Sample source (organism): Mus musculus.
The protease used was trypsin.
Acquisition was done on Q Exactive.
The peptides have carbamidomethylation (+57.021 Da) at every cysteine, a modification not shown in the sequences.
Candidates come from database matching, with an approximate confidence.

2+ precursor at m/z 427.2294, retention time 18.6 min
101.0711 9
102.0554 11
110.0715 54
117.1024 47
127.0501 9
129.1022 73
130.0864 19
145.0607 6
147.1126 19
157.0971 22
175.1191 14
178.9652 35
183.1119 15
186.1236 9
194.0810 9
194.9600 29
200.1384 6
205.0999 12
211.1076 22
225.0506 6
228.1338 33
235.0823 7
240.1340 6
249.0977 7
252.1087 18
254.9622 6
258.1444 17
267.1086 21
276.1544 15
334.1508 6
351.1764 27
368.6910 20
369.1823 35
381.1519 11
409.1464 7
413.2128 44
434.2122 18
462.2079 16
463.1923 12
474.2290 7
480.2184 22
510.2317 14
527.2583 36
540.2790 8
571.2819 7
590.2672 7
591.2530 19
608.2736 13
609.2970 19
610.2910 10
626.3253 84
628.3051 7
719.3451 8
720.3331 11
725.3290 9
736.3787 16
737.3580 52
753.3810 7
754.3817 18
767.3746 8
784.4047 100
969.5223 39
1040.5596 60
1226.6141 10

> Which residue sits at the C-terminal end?
Lysine (K)

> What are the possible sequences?
VQVNHEK
Est. probability: 0.99

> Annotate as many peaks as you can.
101.0711: imm. Q
102.0554: imm. E
110.0715: imm. H
129.1022: y1-H2O
130.0864: y1-NH3
147.1126: y1
200.1384: a2
211.1076: b2-NH3
228.1338: b2
258.1444: y2-H2O
276.1544: y2
351.1764: int(VNH)
368.6910: y6-H2O(2+)
369.1823: y6-NH3(2+)
381.1519: int(NHE)
413.2128: y3
480.2184: int(VNHE)
510.2317: y4-NH3
527.2583: y4
609.2970: y5-NH3
626.3253: y5
736.3787: y6-H2O
737.3580: y6-NH3
754.3817: y6

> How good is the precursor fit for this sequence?
The mass error is -1.3 ppm, as the calculated m/z is 427.2300.

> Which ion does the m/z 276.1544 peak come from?
The peak at m/z 276.1544 comes from y2, that is, the last 2 residues (EK), charge 1+.

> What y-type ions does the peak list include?
y1, y2, y3, y4, y5 and y6.

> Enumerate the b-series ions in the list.
b2.